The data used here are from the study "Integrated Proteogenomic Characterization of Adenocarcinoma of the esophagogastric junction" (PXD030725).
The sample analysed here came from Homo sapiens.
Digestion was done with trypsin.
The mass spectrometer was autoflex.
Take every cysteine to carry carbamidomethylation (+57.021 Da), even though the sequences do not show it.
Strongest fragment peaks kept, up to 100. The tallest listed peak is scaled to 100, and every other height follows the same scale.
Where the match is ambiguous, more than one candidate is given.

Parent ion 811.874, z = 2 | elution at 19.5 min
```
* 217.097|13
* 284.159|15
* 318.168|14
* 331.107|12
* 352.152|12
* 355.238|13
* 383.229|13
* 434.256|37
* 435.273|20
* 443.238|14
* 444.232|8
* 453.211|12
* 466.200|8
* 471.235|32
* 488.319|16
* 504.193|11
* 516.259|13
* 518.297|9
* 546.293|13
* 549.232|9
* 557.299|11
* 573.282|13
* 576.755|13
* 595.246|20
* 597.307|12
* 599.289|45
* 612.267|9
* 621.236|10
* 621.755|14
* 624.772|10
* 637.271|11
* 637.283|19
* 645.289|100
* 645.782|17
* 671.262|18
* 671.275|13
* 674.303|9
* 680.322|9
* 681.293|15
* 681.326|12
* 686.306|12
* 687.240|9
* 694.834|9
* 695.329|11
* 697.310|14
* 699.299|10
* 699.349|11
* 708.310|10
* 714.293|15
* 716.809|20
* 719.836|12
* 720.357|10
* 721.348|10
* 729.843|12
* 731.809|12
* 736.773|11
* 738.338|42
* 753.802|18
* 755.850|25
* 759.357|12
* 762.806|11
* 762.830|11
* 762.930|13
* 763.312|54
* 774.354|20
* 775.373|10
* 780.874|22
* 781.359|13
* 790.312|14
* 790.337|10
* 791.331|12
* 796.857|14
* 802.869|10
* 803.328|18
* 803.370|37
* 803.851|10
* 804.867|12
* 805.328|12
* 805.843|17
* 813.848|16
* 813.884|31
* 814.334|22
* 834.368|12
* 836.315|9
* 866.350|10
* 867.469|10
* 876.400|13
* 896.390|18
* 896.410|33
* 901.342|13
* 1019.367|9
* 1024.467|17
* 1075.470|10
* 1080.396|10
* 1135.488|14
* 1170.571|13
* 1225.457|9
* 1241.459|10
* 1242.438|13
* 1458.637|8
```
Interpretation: FSVHQQSEMDTSVK - confident
Modified residues: none | Formula: C68H107N19O25S | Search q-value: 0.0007 | Protein: Integrin alpha-V (ITGAV, P06756) | Protein positions: 729-742 | Protein's organism: Homo sapiens | Order not shown by the fragments: S7-E8, M9-D10, S12-K14
Identified fragments: y4+ (434.256), y6+ (680.322), y8+ (896.410), y9+ (1024.467), y10++ (576.755), y11++ (645.289), y12++ (694.834), y13++ (738.338), b4+ (471.235), b5+ (599.289), b10++ (595.246), b11++ (645.782), y10-NH3+ (1135.488), y12-NH3++ (686.306), y13-NH3++ (729.843), b2-H2O+ (217.097), b11-NH3++ (637.271), b13-H2O+ (1458.637), a4+ (443.238), parent-H2O++ (802.869), parent-NH3++ (803.370)